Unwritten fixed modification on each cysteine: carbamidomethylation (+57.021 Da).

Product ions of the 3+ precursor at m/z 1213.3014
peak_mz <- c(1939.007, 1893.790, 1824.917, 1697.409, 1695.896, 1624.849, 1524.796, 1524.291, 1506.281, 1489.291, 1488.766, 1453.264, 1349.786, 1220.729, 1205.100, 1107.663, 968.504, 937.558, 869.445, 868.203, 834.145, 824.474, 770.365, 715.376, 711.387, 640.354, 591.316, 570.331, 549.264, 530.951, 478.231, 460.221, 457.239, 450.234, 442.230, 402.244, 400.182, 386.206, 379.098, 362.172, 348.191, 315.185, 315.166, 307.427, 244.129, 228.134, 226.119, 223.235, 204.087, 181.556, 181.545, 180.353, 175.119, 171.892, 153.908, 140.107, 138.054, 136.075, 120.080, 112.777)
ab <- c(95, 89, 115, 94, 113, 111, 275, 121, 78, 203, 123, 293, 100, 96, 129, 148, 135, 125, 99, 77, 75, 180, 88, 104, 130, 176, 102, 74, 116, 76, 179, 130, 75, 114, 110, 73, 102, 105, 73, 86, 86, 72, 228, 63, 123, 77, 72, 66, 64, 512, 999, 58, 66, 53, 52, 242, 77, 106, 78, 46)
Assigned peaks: {"imm Y": 136.075, "y1": 175.119, "b3-H2O": 226.119, "int(GVA)": 228.134, "b3": 244.129, "b4": 315.166, "int(AYI)": 348.191, "int(PSGSA)": 400.182, "y3": 402.244, "int(AADK[Propionyl])": 442.230, "a5": 450.234, "b5-H2O": 460.221, "b5": 478.231, "b6": 591.316, "y5": 640.354, "y6": 711.387, "b8-H2O": 715.376, "y7": 824.474, "y8": 937.558, "y10": 1107.663, "y11": 1220.729, "y12": 1349.786, "y27²⁺": 1453.264, "y28²⁺": 1488.766, "y29²⁺": 1524.291, "y29²⁺ 13C": 1524.796, "y14": 1624.849, "y15": 1695.896, "y16": 1824.917}
Rank 1: SGVAYIAAPSGSAADK[Propionyl]VVIEACDELGIILAHTNLR (confidence 80%)
Precursor neutral mass: 3636.882 Da

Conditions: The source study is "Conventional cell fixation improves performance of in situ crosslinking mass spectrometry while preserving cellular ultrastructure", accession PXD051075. Species in the dataset: Escherichia coli and Homo sapiens. The sample: strain: A549; material: cells; treatment: 4% formaldehyde fixation; dose: 1 mM labeling reagent; time: 30 min labeling; medium: Ham's F-12K with 10% FBS. Enzyme used for proteolysis: trypsin. Mass spectrometer Orbitrap Eclipse, fragmentation HCD.